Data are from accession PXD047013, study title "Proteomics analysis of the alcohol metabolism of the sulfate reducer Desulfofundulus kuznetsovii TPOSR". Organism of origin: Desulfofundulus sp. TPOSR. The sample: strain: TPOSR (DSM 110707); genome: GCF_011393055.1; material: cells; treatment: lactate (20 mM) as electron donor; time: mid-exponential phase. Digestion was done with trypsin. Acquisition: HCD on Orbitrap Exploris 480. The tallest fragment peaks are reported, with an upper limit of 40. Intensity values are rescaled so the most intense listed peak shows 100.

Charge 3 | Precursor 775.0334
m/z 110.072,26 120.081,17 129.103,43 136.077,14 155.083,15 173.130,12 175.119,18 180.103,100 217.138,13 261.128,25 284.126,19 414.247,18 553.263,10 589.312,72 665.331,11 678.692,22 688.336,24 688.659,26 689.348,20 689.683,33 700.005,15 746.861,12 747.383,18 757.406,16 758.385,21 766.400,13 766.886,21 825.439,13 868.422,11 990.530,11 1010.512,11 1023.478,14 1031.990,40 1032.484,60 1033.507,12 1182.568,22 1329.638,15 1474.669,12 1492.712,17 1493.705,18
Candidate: LM(+15.99)PGESTVYFGDNAHVPYGPR (90%)
Modified residues: oxidation on M2; Formula: C104H151N27O32S; Calculated monoisotopic mass: 2322.0739 Da; Precursor error: +1.9 ppm; Order not fixed by the main ion series: L1-M2, P3-V8, G11-D12, N13-A14, H15-V16, P17-P20
Peaks accounted for: 110.072 -> Imm-H, 120.081 -> Imm-F, 136.077 -> Imm-Y, 175.119 -> y1, 261.128 -> b2, 284.126 -> internal-PGE, 589.312 -> y5, 665.331 -> y12 2+, 746.861 -> y13 2+, 825.439 -> y7, 1010.512 -> y9, 1023.478 -> y19-NH3 2+, 1031.990 -> y19 2+, 1032.484 -> y19 2+ iso1, 1182.568 -> y11, 1329.638 -> y12, 1492.712 -> y13, 1493.705 -> y13 iso1